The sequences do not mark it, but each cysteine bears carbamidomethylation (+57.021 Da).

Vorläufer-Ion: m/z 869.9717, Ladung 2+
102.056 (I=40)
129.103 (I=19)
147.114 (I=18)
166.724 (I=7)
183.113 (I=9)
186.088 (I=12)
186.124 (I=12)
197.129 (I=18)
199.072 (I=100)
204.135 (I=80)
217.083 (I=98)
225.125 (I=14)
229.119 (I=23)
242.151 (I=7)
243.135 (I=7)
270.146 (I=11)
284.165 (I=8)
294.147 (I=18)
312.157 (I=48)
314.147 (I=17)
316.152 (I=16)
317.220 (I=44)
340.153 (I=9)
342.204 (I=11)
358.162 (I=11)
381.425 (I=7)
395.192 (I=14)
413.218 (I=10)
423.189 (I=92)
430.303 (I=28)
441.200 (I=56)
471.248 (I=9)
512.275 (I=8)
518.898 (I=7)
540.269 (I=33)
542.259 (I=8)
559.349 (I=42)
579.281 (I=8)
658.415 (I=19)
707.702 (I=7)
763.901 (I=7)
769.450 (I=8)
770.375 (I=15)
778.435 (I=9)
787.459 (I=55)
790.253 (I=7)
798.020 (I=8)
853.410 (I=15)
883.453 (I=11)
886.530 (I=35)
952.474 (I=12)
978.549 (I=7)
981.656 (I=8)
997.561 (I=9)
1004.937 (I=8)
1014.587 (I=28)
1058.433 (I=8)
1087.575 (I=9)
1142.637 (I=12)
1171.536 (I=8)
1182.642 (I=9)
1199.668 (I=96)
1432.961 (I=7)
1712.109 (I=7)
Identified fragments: 102.056 is E immonium; 129.103 is y1-H2O; 147.114 is y1; 186.088 is internal GQ; 186.124 is y2-H2O; 197.129 is a2; 199.072 is internal SE-H2O; 204.135 is y2; 217.083 is internal SE; 225.125 is b2; 229.119 is internal EV; 243.135 is internal EL; 284.165 is a3; 294.147 is b3-H2O; 312.157 is b3; 314.147 is internal GQQ; 316.152 is internal SEV; 317.220 is y3; 340.153 is internal EVE-H2O; 342.204 is internal VEL; 358.162 is internal EVE; 413.218 is internal VGQQ; 423.189 is b4-H2O; 430.303 is y4; 441.200 is b4; 471.248 is internal EVEL; 512.275 is a5; 540.269 is b5; 559.349 is y5; 579.281 is b6-H2O; 658.415 is y6; 769.450 is y7-H2O; 787.459 is y7; 853.410 is b8; 886.530 is y8; 952.474 is b9; 997.561 is y9-NH3; 1014.587 is y9; 1142.637 is y10; 1182.642 is y11-NH3; 1199.668 is y11
Match: [Gln->pyro-Glu]-QLSEVGQQVEVELLGK, very strong
Modified residues: cyclisation to pyroglutamate on the N-terminus
Chemical formula: C76H127N19O27
Calculated monoisotopic mass: 1737.9149 Da
Share of listed intensity explained: 86%
Cleavages seen: 14 of 15
Source protein: Dimethylglycine dehydrogenase, mitochondrial (DMGDH, Q9UI17)
Species: Homo sapiens

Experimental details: Sampled organism(s): Homo sapiens. How were the ions fragmented? By HCD.